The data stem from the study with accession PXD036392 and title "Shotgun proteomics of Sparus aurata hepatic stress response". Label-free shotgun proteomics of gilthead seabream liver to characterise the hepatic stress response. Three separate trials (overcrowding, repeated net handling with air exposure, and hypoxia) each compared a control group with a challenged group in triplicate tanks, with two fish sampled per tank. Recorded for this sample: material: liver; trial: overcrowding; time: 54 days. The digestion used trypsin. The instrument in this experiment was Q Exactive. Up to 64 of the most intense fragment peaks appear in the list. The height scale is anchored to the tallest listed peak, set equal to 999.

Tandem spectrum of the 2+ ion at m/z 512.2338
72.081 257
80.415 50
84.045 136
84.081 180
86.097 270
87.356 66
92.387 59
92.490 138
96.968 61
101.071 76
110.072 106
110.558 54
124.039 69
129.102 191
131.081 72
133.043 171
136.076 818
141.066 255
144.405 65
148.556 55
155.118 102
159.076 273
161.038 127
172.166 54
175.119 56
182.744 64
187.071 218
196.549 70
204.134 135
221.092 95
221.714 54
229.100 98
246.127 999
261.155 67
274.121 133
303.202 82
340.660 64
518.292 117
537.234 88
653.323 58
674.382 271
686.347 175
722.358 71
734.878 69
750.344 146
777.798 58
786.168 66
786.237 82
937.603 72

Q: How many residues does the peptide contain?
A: Residue count: 9.

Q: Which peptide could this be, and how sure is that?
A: C(+57.02)IVNM(+15.99)EGGK
Est. probability: 99%

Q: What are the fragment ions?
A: 246.127: a2 | 86.097: imm L/I | 72.081: imm V | 129.102: y1-H2O | 84.081: imm K-NH3 | 686.347: y7-CH4SO | 133.043: a1 | 750.344: y7 | 84.045: imm E-H2O | 204.134: y2 | 274.121: b2 | 537.234: y5 | 261.155: y3

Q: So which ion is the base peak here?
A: m/z 246.127 is a2: the first 2 residues (CI), charge 1+, minus CO.